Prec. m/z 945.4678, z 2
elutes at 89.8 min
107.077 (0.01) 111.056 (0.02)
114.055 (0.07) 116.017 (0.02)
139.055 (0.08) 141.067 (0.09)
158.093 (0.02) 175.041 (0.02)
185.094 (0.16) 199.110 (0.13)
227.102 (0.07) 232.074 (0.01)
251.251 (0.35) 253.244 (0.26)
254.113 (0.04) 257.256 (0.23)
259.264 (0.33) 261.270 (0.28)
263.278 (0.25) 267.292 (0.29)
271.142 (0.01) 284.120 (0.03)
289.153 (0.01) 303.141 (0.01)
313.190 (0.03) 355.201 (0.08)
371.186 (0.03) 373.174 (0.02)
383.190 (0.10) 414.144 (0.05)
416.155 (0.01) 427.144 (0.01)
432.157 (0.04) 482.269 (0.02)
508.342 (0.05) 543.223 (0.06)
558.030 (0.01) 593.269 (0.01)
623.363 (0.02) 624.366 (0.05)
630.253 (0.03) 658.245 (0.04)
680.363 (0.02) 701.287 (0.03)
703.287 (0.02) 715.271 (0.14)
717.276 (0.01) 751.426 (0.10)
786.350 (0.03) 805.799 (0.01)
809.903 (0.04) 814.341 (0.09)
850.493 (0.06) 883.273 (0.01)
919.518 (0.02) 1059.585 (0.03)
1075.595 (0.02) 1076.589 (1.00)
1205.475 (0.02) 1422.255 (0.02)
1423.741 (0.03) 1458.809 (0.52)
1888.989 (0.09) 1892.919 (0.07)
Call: [Acetyl]-AASC[Carbamidomethyl]PEGVPEVQDGK[TMTpro] (near certain)
Calculated mass: 1888.9161 Da; Precursor error: +2.6 ppm; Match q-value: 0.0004; Source protein: tRNA N(3)-cytidine methyltransferase (Mettl2a, A0A8C2QNY4); Protein positions: 2-16; Measured neutral mass: 1888.921 Da; Order not shown by the fragments: P5-E6, P9-E10, G14-K15
Annotated peaks:
y2 508.34
y3 623.36
y4 751.43
y5 850.49
y7 1076.59
y12(2+) 809.90
b1 114.06
b2 185.09
b4 432.16
b6 658.25
b7 715.27
b8 814.34
b3-H2O 254.11
b4-H2O 414.14
a6 630.25
a8 786.35
PEGV internal 383.19

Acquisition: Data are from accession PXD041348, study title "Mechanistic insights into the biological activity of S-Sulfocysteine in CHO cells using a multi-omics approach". This sample is of Cricetulus griseus origin. Recorded for this sample: run type: fraction series; strain: CHO-K1 GS; material: cells; extract: tryptic peptides, high pH reversed-phase fraction; fraction: fraction 1. Proteins were subjected to digestion with trypsin. Instrument | timsTOF Pro.